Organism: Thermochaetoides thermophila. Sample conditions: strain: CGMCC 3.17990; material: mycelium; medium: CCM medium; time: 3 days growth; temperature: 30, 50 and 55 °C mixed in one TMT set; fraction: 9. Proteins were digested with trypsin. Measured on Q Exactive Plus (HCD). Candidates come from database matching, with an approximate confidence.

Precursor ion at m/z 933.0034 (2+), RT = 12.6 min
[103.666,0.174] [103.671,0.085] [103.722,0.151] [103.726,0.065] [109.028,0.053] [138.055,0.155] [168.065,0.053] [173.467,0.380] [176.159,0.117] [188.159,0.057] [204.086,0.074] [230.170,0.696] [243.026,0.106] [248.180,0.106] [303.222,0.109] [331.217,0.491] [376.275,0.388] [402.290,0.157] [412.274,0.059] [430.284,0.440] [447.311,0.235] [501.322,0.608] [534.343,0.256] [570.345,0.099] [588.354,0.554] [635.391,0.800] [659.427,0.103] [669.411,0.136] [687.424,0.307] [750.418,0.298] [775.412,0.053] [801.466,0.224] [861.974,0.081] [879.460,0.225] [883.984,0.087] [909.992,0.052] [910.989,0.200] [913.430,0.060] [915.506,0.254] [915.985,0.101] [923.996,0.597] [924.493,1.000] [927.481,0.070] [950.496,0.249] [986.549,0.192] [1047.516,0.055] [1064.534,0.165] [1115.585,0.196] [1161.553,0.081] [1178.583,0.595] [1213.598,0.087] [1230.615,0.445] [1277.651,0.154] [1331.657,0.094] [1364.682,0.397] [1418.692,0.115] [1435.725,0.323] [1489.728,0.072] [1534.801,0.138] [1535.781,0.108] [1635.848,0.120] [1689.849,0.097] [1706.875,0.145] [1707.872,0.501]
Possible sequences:
1. (+229.16)-TVASVNNAEDTSAK(+229.16): near certain, 99%
Modified residues: a TMT 6/10/11-plex tag on the N-terminus and a TMT 6/10/11-plex tag on K14; Calculated mass: 1863.9944 Da; Matched intensity: 76%; Source protein: Serine-threonine rich protein (CTHT_0037230, G0S7W5); Residues: 451-464
Assigned peaks: precursor-NH3++ at 924.493; y4+ at 635.391; whole tag at 230.170; b3+ at 501.322; precursor-H2O++ at 923.996; y9+ at 1178.583; b4+ at 588.354; b1+ at 331.217; b10+ at 1230.615; b2+ at 430.284; y11+ at 1364.682; y1+ at 376.275; y12+ at 1435.725; b5+ at 687.424; y5+ at 750.418; y3+ at 534.343; b7+ at 915.506; y7+ at 950.496; y2+ at 447.311; y6+ at 879.460; b6+ at 801.466; b9+ at 1115.585; b8+ at 986.549; y8+ at 1064.534; a2+ at 402.290; y10+ at 1277.651; b5-H2O+ at 669.411; b12+ at 1418.692; a1+ at 303.222; a5+ at 659.427; b4-H2O+ at 570.345; b11+ at 1331.657; y9-NH3+ at 1161.553; b13+ at 1489.728; b2-H2O+ at 412.274; y8-NH3+ at 1047.516